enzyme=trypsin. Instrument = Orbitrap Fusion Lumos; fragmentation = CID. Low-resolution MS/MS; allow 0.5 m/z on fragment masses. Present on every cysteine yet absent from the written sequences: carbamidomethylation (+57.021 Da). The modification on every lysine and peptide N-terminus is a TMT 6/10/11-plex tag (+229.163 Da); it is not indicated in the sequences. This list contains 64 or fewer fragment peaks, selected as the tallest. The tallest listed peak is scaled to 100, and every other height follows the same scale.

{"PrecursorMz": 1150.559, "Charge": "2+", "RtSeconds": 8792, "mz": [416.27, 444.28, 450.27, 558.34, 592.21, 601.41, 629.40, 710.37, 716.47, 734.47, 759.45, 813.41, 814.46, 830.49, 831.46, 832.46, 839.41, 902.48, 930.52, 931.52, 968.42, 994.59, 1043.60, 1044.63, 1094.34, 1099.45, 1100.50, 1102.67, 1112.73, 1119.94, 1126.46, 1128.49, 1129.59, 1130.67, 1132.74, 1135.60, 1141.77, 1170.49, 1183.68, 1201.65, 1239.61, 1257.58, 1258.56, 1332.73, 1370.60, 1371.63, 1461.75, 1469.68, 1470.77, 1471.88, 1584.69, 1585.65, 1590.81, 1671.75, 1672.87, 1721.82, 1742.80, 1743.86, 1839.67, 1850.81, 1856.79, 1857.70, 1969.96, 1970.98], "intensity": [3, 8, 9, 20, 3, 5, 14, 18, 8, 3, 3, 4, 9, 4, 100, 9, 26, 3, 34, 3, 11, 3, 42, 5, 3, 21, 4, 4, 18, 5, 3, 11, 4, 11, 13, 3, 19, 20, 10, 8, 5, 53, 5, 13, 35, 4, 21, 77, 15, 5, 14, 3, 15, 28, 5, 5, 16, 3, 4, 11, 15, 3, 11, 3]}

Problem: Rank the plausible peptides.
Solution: TLNASDVLSAMEEMEFQR
Assignment confidence: very strong

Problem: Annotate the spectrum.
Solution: y3 (450.27), y5 (710.37), y6 (839.41), y7 (968.42), y8 (1099.45), y9 (1170.49), y10 (1257.58), y11 (1370.60), y12 (1469.68), y13 (1584.69), y14 (1671.75), y15 (1742.80), y16 (1856.79), y17 (1969.96), b2 (444.28), b3 (558.34), b4 (629.40), b5 (716.47), b6 (831.46), b7 (930.52), b8 (1043.60), b9 (1130.67), b10 (1201.65), b11 (1332.73), b12 (1461.75), b13 (1590.81), b14 (1721.82), b15 (1850.81), y10-H2O (1239.61), b6-H2O (813.41), b6-NH3 (814.46), b9-H2O (1112.73), b10-H2O (1183.68), a2 (416.27), a4 (601.41), a7 (902.48), a9 (1102.67), parent-H2O^2 (1141.77), b6 iso1 (832.46), b7 iso1 (931.52), b8 iso1 (1044.63), y8 iso1 (1100.50), y10 iso1 (1258.56), y11 iso1 (1371.63), y12 iso1 (1470.77), y13 iso1 (1585.65), y14 iso1 (1672.87), y15 iso1 (1743.86), y16 iso1 (1857.70), y17 iso1 (1970.98)

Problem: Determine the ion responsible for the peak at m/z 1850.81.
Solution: Assignment for m/z 1850.81: b15, i.e. the first 15 residues (TLNASDVLSAMEEME), charge 1+.

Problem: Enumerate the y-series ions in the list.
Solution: y3, y5, y6, y7, y8, y9, y10, y11, y12, y13, y14, y15, y16 and y17.

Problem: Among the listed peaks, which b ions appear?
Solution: b2, b3, b4, b5, b6, b7, b8, b9, b10, b11, b12, b13, b14 and b15.